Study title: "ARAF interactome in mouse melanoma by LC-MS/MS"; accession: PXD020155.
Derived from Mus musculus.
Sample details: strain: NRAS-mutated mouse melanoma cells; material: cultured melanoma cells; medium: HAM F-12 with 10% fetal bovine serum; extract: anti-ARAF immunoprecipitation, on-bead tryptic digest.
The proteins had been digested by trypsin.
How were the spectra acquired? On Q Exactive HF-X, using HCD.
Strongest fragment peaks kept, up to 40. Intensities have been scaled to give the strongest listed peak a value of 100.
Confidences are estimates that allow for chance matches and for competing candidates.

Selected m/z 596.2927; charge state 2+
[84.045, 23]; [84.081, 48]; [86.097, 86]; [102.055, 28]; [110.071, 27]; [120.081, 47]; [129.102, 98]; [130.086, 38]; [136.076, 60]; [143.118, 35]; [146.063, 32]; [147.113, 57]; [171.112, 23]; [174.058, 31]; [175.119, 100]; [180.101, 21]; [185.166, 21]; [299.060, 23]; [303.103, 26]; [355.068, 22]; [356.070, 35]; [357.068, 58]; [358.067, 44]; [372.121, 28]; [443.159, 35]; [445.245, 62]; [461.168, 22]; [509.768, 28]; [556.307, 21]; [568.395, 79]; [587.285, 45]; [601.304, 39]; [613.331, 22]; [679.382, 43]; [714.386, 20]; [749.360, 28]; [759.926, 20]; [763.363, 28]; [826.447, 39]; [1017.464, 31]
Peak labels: 84.045 imm. E-H2O, 86.097 imm. L/I, 102.055 imm. E, 146.063 a(1), 174.058 b(1), 175.119 y(1), 303.103 b(2), 372.121 b(3)-H2O, 443.159 b(4)-H2O, 445.245 y(8) 2+, 461.168 b(4), 509.768 y(9) 2+, 587.285 parent-H2O 2+, 601.304 y(5)-NH3, 714.386 y(6)-NH3, 1017.464 b(9)
Putative peptide: [+42.0106]-MESALTARDR 90%
Molecular formula: C47H82N16O18S
Precursor error: -0.4 ppm
Share of listed intensity explained: 40%
Bond coverage: 4 of 9
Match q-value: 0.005
Residues whose order the peaks leave open: S3-A4, L5-D9